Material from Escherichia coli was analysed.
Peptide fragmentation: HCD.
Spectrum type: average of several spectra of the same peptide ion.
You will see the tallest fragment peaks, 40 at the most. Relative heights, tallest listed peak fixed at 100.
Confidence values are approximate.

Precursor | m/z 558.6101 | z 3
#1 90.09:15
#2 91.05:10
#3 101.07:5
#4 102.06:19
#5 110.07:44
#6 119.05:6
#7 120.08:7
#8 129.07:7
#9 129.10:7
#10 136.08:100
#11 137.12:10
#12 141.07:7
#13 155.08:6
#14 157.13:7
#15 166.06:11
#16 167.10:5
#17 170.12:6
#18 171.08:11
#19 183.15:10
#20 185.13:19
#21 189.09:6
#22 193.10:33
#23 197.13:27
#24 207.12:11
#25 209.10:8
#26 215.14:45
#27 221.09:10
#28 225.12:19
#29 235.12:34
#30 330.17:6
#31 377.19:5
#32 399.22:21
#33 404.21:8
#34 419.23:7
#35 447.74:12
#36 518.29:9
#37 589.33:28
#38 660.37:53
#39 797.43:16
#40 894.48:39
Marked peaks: 102.06 a1, 110.07 Imm-H, 136.08 Imm-Y, 171.08 TS-H2O internal, 185.13 y1, 189.09 TS internal, 193.10 GY-CO internal, 207.12 PH-CO internal, 209.10 HA internal, 215.14 a2, 221.09 GY internal, 225.12 b2-H2O, 235.12 PH internal, 377.19 PHAA internal, 399.22 y7(2+), 419.23 y3, 447.74 y8(2+), 518.29 y4, 589.33 y5, 660.37 y6, 797.43 y7, 894.48 y8
Best match: ELGYTSEPHAAVAYR(+10.01)
Est. probability: 0.99
PTMs: a heavy SILAC label on R15
Matched intensity: 77%
Backbone bonds with an ion: 7 of 14
Stretches of unproven order: E1-E7, A13-Y14